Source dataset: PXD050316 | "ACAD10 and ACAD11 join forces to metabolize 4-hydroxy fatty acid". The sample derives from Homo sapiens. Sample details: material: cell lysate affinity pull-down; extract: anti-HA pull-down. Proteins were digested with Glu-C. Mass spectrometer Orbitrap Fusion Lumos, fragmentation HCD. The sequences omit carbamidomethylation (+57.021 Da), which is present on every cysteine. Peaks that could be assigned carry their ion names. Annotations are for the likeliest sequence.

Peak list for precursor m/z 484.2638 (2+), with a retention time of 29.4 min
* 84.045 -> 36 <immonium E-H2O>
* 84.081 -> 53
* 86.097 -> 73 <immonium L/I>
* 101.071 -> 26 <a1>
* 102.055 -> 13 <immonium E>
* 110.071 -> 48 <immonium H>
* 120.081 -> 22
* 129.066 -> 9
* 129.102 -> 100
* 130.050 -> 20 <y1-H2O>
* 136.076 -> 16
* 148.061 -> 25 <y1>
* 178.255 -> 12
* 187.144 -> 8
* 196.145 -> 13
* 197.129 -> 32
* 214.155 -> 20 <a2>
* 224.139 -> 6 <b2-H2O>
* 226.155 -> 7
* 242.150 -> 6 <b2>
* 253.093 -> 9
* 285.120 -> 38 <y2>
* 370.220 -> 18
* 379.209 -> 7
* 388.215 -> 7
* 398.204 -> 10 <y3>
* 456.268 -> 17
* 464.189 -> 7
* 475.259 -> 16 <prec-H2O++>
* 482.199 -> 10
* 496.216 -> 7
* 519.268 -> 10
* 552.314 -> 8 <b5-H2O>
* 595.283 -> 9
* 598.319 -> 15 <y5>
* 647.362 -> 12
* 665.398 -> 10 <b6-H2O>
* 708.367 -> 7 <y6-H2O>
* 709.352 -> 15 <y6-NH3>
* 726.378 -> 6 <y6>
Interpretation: QIQSLLHE
Confidence in the match: 0.99
Other contenders: none
Precursor mass error: -0.4 ppm | Share of listed intensity explained: 51% | Bond coverage: 5 of 7 | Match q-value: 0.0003 | Source protein: Aspartyl/asparaginyl beta-hydroxylase (ASPH, Q12797) | Taxon: Homo sapiens | Precursor neutral mass: 966.513 Da | Order taken from the database: Q1-I2, S4-L5